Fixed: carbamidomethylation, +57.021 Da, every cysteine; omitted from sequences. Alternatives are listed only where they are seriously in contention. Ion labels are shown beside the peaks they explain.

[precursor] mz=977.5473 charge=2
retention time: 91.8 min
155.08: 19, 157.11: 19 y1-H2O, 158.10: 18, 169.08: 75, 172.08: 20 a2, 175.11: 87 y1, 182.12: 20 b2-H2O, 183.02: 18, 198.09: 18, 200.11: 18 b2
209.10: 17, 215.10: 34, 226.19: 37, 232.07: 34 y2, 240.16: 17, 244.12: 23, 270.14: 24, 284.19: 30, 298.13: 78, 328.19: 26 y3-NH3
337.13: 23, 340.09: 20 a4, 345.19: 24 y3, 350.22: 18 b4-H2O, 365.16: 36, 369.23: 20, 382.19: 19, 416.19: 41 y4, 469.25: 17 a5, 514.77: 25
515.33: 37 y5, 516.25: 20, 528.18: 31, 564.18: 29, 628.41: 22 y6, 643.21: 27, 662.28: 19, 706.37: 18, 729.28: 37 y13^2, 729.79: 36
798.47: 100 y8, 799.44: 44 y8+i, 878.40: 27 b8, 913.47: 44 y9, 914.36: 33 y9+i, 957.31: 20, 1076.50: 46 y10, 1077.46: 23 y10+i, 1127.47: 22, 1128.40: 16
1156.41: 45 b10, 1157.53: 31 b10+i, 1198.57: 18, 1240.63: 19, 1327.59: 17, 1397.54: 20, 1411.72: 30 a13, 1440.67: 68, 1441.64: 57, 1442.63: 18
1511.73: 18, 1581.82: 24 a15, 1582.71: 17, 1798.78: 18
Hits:
1. KAPAEPQRYDAVLVAIGR: 99%
Theoretical neutral mass: 1953.0796 Da
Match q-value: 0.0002
Protein match: Dihydrolipoyl dehydrogenase (lpdA, P0A9P2)
Protein's organism: Escherichia coli
Observed mass: 1953.080 Da
Residues the ladder does not order: K1-A2, P3-E5, P6-R8, A11-V12

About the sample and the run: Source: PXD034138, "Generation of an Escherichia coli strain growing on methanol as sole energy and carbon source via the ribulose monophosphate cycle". Species of origin: Escherichia coli. Sample conditions: material: cells. Digestion of the proteins employed trypsin. Recorded on Orbitrap Fusion Lumos. Low-resolution MS/MS; allow 0.5 m/z on fragment masses.